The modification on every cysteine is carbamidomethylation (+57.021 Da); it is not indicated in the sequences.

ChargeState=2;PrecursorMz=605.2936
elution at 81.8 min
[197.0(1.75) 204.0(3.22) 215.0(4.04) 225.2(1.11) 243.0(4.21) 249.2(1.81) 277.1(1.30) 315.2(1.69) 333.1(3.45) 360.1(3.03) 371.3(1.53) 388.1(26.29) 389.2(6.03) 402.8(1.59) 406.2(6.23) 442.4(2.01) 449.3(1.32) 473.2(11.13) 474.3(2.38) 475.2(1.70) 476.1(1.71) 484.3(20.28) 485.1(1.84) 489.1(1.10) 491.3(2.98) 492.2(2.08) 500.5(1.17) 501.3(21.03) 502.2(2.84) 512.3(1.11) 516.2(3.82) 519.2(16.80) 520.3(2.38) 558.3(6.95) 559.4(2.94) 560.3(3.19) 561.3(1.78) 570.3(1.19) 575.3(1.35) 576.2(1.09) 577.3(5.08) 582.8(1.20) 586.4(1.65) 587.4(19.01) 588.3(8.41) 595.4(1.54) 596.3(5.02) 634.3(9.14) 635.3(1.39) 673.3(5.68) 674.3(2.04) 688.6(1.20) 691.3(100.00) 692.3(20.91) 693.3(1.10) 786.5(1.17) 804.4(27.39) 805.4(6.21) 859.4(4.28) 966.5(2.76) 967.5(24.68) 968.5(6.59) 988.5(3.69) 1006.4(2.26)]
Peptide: EIYLGDWEGK, confident, 99%
Chemical formula: C56H80N12O18
Mass error: +1.1 ppm
Cleavages seen: 6 of 9
Taxon: Thermaerobacillus caldiproteolyticus
Precursor neutral mass: 1208.573 Da
Order not shown by the fragments: E1-I2, D6-W7, G9-K10
Peak assignments:
204.0 → y2
333.1 → y3
634.3 → y5
691.3 → y6
804.4 → y7
967.5 → y8
484.3 → y8 2+
243.0 → b2
406.2 → b3
1006.4 → b8
388.1 → b3-H2O
558.3 → b5-H2O
859.4 → b7-H2O
988.5 → b8-H2O
215.0 → a2
491.3 → a4
501.3 → b4-H2O or y4-H2O
519.2 → y4 or b4
596.3 → p-H2O 2+
389.2 → b3-H2O isotope
559.4 → b5-H2O isotope
635.3 → y5 isotope
692.3 → y6 isotope
805.4 → y7 isotope
968.5 → y8 isotope

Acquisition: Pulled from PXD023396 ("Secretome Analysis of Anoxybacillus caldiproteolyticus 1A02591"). The biological source of the sample is Thermaerobacillus caldiproteolyticus. Secreted proteases of a thermophilic deep-sea hydrothermal vent bacterium were surveyed to understand its role in organic nitrogen degradation. The strain was grown in casein medium and the culture supernatant proteome was analysed in a single run. The sample: strain: 1A02591; material: culture supernatant (secretome); medium: casein medium (0.3% casein, 0.2% yeast extract, artificial seawater, pH 7.5); time: 12 h growth at 55°C; extract: TCA/acetone precipitated proteins, trypsin digest; genome: JAEILW000000000. The enzyme used for digestion was trypsin. Peptides were fragmented with CID and the spectra were recorded on LTQ Orbitrap Elite. Expect fragment mass errors of up to 0.5 m/z.